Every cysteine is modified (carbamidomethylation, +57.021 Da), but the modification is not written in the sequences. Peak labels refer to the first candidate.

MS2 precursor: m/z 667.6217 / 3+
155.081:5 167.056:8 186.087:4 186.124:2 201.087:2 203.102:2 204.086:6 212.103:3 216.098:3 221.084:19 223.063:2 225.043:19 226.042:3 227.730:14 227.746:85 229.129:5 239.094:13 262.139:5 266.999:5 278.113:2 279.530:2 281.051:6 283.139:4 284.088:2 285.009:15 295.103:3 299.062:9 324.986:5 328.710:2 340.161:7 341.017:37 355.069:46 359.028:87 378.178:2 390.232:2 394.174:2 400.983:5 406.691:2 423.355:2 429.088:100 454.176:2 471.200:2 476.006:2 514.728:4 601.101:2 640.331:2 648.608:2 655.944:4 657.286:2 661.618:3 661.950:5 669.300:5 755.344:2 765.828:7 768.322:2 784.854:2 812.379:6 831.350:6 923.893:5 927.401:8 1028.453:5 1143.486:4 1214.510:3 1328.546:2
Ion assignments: b2 at 155.081; b3 at 212.103; y2 at 262.139; b4 at 340.161; y6²⁺ at 378.178; y3 at 390.232; y7²⁺ at 406.691; b5-NH3 at 454.176; b5 at 471.200; y9²⁺ at 514.728; y5 at 640.331; y18³⁺ at 648.608; parent-H2O³⁺ at 661.618; parent-NH3³⁺ at 661.950; y6 at 755.344; y14²⁺ at 765.828; y7 at 812.379; y15²⁺ at 831.350; y17²⁺ at 923.893; y8 at 927.401; y9 at 1028.453; y10 at 1143.486; y11 at 1214.510; y12 at 1328.546
Leading candidate: GPGQMTTNADTDGDSYKDK [0.90]
Elemental formula: C80H125N23O35S; Precursor mass error: +0.2 ppm; Explained intensity: 15%; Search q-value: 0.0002; Order taken from the database: S15-Y16, D18-K19

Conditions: Protein cleavage by trypsin. Ions fragmented via HCD.